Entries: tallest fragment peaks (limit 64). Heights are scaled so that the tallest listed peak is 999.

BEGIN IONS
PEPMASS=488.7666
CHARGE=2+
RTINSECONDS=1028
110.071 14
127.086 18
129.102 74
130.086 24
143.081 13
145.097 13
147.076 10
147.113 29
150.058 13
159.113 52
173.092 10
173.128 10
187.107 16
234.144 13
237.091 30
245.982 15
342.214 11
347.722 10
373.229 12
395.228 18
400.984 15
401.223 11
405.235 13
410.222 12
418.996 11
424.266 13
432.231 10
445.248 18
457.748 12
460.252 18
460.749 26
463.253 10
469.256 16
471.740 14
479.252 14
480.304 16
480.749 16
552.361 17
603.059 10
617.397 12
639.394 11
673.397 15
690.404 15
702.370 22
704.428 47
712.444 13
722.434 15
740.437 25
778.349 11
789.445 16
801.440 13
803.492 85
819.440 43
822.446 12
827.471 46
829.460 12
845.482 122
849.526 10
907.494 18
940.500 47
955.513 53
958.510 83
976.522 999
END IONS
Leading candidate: GPIRKSTSM
Certainty: very likely, 90%
Mods: none
Formula: C40H73N13O13S
Calculated mass: 975.5172 Da
Matched intensity: 51%
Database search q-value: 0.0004
Protein match: Intersectin-1 (ITSN1, Q15811)
Taxon: Homo sapiens
Observed mass: 975.519 Da
Order not shown by the fragments: I3-R4
What each peak is:
150.058 → y1
237.091 → y2
822.446 → y7
460.252 → y8²⁺
424.266 → b4
552.361 → b5
639.394 → b6
740.437 → b7
827.471 → b8
722.434 → b7-H2O
405.235 → b8-H2O²⁺
127.086 → a2
712.444 → a7
976.522 → parent

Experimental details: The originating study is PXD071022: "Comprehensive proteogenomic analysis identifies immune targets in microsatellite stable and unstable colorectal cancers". The biological material was derived from Homo sapiens. Sample conditions: material: primary tumor tissue (colon); clinical group: colorectal adenocarcinoma; extract: HLA class I peptides (W6/32 immunoprecipitation). Prep note: protease digestion skipped. These spectra were measured on Orbitrap Ascend.